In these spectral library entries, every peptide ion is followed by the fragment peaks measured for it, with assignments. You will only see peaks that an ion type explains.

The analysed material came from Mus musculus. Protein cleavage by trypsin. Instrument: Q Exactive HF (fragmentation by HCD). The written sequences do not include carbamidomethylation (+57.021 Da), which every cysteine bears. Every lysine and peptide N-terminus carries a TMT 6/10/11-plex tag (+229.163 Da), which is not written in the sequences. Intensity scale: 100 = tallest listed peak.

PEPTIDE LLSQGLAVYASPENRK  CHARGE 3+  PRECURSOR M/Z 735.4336
-----
136.076 <24> imm Y
230.170 <100> whole tag
242.150 <3> internal-GLA
273.119 <5> internal-SQG
315.259 <18> a1
343.254 <18> b1
376.276 <29> y1
428.344 <3> a2
456.339 <21> b2
525.360 <5> b3-H2O
543.372 <5> b3
629.393 <5> y3-NH3
646.421 <4> y3
728.452 <35> b5
841.533 <14> b6
855.490 <5> y5-NH3
872.515 <6> y5
912.572 <21> b7
942.521 <5> y6-NH3
1011.644 <5> b8
1030.586 <7> y7
1193.646 <4> y8
1363.751 <6> y10
-----
Reliability: 0.99

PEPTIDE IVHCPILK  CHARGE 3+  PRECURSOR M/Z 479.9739
-----
133.043 <55> imm C(cam)
183.149 <38> internal-PI-CO
211.144 <12> internal-PI
230.170 <66> whole tag
237.135 <2> internal-VH
258.091 <1> internal-CP
290.194 <8> b3^2
298.096 <1> internal-HC
315.259 <22> a1
343.253 <63> b1
370.210 <4> b4^2
371.175 <6> internal-CPI
376.275 <50> y1
414.327 <13> a2
442.322 <100> b2
489.360 <70> y2
551.387 <16> a3
579.382 <34> b3
602.444 <16> y3
699.497 <27> y4
711.418 <7> a4
739.413 <2> b4
-----
Reliability: 0.99

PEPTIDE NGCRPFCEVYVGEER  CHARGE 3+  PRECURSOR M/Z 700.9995
-----
120.081 <4> imm F
133.043 <15> imm C(cam)
136.076 <51> imm Y
157.109 <6> y1-H2O
158.093 <27> y1-NH3
159.077 <9> internal-GE-CO
175.119 <100> y1
187.072 <14> internal-GE
217.134 <20> internal-PF-CO
218.060 <5> internal-GC
230.170 <100> whole tag
235.144 <15> internal-VY-CO
245.129 <6> internal-PF
263.139 <14> internal-VY
286.140 <5> internal-VGE
286.151 <6> y2-H2O
287.135 <15> y2-NH3
290.080 <13> internal-CE
304.162 <77> y2
320.161 <4> internal-YVG
344.213 <17> b1
359.187 <11> b4^2
389.149 <10> internal-CEV
399.200 <12> b5-NH3^2
401.235 <13> b2
405.159 <9> internal-PFC
473.199 <11> y4-NH3
490.226 <25> y4
533.270 <13> a3
534.202 <14> internal-PFCE
544.239 <4> b3-NH3
552.213 <4> internal-CEVY
561.264 <22> b3
572.268 <6> y5-NH3
589.294 <24> y5
625.784 <50> b8^2
633.271 <8> internal-PFCEV
675.319 <23> b9^2
752.357 <29> y6
756.851 <15> b10^2
796.335 <5> internal-PFCEVY
806.385 <6> b11^2
834.894 <6> b12^2
851.426 <23> y7
944.461 <12> b6-NH3
962.457 <4> y8-H2O
980.469 <14> y8
1140.501 <17> y9
1233.530 <4> b8-NH3
1234.537 <4> b8-NH3 iso1
1250.562 <10> b8
1287.570 <8> y10
1384.620 <24> y11
-----
Reliability: 0.99